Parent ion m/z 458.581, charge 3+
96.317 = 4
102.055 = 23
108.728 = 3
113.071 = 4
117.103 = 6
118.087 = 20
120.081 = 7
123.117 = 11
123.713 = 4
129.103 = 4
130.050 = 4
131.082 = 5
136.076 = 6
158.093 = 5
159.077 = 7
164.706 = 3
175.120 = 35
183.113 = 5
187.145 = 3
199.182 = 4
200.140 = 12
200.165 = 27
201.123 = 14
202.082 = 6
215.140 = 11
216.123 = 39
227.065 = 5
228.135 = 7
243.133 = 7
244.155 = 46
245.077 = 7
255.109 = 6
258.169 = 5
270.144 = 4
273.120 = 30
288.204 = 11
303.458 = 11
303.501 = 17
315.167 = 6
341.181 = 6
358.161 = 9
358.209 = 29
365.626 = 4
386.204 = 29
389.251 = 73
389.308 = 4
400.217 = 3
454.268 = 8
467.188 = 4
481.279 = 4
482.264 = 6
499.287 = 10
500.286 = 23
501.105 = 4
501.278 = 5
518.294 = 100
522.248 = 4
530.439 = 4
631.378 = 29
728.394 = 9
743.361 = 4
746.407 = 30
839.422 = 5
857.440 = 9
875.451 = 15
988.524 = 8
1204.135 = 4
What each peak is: y1 +R (175.120); y2 +L (288.204); y3 +T (389.251); y4 +E (518.294); y5 +L (631.378); y6 +D (746.407); y7 +E (875.451); y8 +L (988.524); b2 +AS (159.077); b3 +N (273.120); b4 +I (386.204); b5 +L (499.287); b7 +ED (743.361); y1-NH3 (158.093); y4-H2O (500.286); y6-H2O (728.394); y7-H2O (857.440); b3-H2O (255.109); b5-H2O (481.279); b5-NH3 (482.264); b8-NH3 (839.422); a2 (131.082); a4 (358.209); int TL-CO (187.145); int NI-CO (200.140); int SN (202.082); int TL (215.140); int ED-H2O (227.065); int NI (228.135); int LE (243.133); int ED (245.077); int SNI (315.167); int LED (358.161); immonium E (102.055)
Top candidate: ASNILEDLETLR
Est. probability: 99%
Lower-ranked matches: none
Modifications: none; Formula: C58H100N16O22; Calculated mass: 1372.7198 Da; Cleavages seen: 10 of 11; From protein: Coatomer subunit delta (deltaCOP, Q9W555); Protein positions: 73-84; Order not fixed by the main ion series: A1-S2

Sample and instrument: Sample: Drosophila melanogaster. Recorded for this sample: material: cultured cells; medium: Schneider's Drosophila medium; time: 48 h. Enzyme: trypsin. The peptide ions were fragmented by HCD; the mass spectrometer was Q Exactive HF.